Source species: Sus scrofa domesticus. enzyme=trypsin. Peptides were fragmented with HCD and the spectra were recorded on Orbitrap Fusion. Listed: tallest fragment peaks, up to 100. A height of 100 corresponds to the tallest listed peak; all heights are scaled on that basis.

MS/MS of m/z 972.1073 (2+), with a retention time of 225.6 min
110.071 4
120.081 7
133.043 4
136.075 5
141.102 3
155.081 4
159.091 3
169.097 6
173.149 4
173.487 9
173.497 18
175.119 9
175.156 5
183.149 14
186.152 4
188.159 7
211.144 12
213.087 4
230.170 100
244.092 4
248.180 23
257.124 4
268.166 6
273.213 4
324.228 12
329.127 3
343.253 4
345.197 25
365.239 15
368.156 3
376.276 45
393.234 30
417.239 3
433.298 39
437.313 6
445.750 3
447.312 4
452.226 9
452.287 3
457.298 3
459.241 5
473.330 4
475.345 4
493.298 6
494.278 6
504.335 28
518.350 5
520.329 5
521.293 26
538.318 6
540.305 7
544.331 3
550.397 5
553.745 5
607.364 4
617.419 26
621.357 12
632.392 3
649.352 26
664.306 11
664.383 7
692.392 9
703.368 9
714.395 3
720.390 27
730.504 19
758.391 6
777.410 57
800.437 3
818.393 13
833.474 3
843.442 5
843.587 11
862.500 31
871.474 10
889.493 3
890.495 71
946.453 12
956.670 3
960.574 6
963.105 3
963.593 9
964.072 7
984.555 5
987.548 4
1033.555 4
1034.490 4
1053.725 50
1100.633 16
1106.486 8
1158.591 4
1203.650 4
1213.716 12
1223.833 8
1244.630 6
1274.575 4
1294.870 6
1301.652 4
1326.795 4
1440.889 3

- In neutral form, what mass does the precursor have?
  With 1.00728 as the proton mass, (m/z − 1.00728) × 2 = 1942.200 Da.

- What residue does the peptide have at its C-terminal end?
  Lysine, i.e. K.

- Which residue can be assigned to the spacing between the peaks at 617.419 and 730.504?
  Difference 113.085, in line with leucine or isoleucine (L/I) (residue mass 113.084).

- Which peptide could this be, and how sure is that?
  (+229.16)-YQQAGLPLIILAGK(+229.16)
Certainty: firm, 99%

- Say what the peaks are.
  376.276 y_1, 433.298 y_2, 504.335 y_3, 617.419 y_4, 730.504 y_5, 843.587 y_6, 956.670 y_7, 1053.725 y_8, 1223.833 y_10, 1294.870 y_11, 393.234 b_1, 521.293 b_2, 649.352 b_3, 720.390 b_4, 777.410 b_5, 890.495 b_6, 987.548 b_7, 1100.633 b_8, 1213.716 b_9, 1326.795 b_10, 703.368 b_4-NH3, 365.239 a_1, 493.298 a_2, 621.357 a_3, 692.392 a_4, 862.500 a_6, 963.105 precursor-H2O(2+), 963.593 precursor-NH3(2+), 183.149 int. LP-CO, 211.144 int. LP, 257.124 int. QQ, 268.166 int. GLP, 324.228 int. LPL, 437.313 int. LPLI, 550.397 int. PLIIL, 136.075 Y immonium, 230.170 tag ion

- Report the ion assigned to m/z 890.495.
  Assignment for m/z 890.495: b_6, i.e. the first 6 residues (YQQAGL), charge 1+.

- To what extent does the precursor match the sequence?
  -1.1 ppm, based on a calculated m/z of 972.1083.